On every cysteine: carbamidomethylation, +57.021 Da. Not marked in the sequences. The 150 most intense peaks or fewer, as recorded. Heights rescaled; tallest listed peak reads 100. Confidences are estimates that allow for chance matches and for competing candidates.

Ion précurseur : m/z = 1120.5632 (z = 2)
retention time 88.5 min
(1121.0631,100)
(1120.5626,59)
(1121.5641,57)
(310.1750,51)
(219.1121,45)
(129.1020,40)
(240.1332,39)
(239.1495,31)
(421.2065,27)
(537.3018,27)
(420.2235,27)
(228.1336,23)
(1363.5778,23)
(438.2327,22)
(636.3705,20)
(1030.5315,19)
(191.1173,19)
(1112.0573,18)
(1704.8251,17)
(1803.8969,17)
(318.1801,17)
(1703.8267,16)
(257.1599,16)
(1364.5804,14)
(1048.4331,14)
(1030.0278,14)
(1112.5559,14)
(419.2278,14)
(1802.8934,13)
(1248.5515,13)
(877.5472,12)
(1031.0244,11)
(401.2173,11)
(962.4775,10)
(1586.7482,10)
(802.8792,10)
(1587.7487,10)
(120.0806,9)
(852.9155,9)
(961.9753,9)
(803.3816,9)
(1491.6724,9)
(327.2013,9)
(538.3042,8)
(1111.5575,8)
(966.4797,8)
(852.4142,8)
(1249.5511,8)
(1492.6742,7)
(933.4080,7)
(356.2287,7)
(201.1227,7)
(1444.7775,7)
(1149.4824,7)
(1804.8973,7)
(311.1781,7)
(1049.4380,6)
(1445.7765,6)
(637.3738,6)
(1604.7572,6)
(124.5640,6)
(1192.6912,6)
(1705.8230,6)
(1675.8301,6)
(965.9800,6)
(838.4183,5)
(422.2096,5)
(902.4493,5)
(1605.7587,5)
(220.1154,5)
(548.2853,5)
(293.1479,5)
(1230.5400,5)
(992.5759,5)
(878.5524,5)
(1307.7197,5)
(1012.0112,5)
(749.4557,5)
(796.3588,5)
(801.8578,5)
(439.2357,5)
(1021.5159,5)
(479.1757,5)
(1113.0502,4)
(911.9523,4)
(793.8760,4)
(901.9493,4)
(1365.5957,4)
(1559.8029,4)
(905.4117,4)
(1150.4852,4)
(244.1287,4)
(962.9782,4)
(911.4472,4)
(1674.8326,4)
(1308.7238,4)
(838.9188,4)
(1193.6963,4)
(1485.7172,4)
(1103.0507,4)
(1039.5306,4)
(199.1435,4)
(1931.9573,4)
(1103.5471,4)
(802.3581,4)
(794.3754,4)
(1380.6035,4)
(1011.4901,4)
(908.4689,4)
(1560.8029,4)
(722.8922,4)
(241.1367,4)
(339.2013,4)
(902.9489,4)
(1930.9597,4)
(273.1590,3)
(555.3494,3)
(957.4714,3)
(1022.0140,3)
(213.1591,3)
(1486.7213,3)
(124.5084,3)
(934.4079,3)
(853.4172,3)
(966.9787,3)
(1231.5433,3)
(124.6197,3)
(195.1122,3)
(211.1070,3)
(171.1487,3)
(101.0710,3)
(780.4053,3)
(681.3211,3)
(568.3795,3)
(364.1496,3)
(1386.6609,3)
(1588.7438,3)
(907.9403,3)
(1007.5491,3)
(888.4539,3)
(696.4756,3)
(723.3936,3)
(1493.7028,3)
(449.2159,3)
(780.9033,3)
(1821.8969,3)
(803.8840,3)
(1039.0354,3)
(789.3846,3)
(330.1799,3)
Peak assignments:
310.18: y2 +KY
438.23: y3 +Q
537.30: y4 +V
636.37: y5 +V
749.46: y6 +I
877.55: y7 +K
992.58: y8 +D
1192.69: y10 +TV
1307.72: y11 +D
1444.78: y12 +H
722.89: y12++
1559.80: y13 +D
780.41: y13++
1674.83: y14 +D
1821.90: y15 +F
911.45: y15++
961.98: y16++ +T
219.11: b2 +AF
318.18: b3 +V
419.23: b4 +T
681.32: b6 +FD
933.41: b8 +DH
1048.43: b9 +D
1149.48: b10 +T
1248.55: b11 +V
1363.58: b12 +D
1491.67: b13 +K
1604.76: b14 +I
802.88: b14++
1703.83: b15 +V
852.41: b15++
1802.89: b16 +V
901.95: b16++
1930.96: b17 +Q
965.98: b17++
1030.03: b18++ +K
293.15: y2-NH3
420.22: y3-H2O
421.21: y3-NH3
1803.90: y15-H2O
902.45: y15-H2O++
401.22: b4-H2O
548.29: b5-H2O
1230.54: b11-H2O
1586.75: b14-H2O
793.88: b14-H2O++
957.47: b17-NH3++
1021.52: b18-NH3++
191.12: a2
905.41: a8
1675.83: a15
1111.56: precursor-H2O++
1112.06: precursor-NH3++
1120.56: precursor++
171.15: internal VV-CO
199.14: internal VV
201.12: internal VT
213.16: internal IV
228.13: internal VQ
244.13: internal DK
257.16: internal QK
327.20: internal VVQ
356.23: internal VQK
364.15: internal TFD
479.18: internal TFDD
101.07: immonium Q
120.08: immonium F
220.12: b2 M+1
311.18: y2 M+1
422.21: y3-NH3 M+1
439.24: y3 M+1
538.30: y4 M+1
637.37: y5 M+1
723.39: y12++ M+1
780.90: y13++ M+1
794.38: b14-H2O++ M+1
803.38: b14++ M+1
803.88: b14++ M+2
852.92: b15++ M+1
853.42: b15++ M+2
878.55: y7 M+1
902.95: y15-H2O++ M+1
911.95: y15++ M+1
934.41: b8 M+1
962.48: y16++ M+1
962.98: y16++ M+2
966.48: b17++ M+1
966.98: b17++ M+2
1022.01: b18-NH3++ M+1
1030.53: b18++ M+1
1031.02: b18++ M+2
1049.44: b9 M+1
1112.56: precursor-NH3++ M+1
1113.05: precursor-NH3++ M+2
1121.06: precursor++ M+1
1121.56: precursor++ M+2
1150.49: b10 M+1
1193.70: y10 M+1
1231.54: b11-H2O M+1
1249.55: b11 M+1
1308.72: y11 M+1
1364.58: b12 M+1
1365.60: b12 M+2
1445.78: y12 M+1
1492.67: b13 M+1
1560.80: y13 M+1
1587.75: b14-H2O M+1
1588.74: b14-H2O M+2
1605.76: b14 M+1
1704.83: b15 M+1
1705.82: b15 M+2
1804.90: y15-H2O M+1
1931.96: b17 M+1
Ranking:
  AFVTFDDHDTVDKIVVQKY: very high
PTMs: none | Chemical formula: C103H154N24O32 | Precursor mass error: -1.9 ppm | Cleavages seen: 17 of 18 | Source protein: Heterogeneous nuclear ribonucleoprotein A3 (HNRNPA3, P51991) | Position in protein: 170-188 | Precursor neutral mass: 2239.112 Da | Residues the ladder does not order: A1-F2

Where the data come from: Biological source: Homo sapiens. Protein digestion was performed with chymotrypsin. These are HCD spectra acquired on Q Exactive Plus.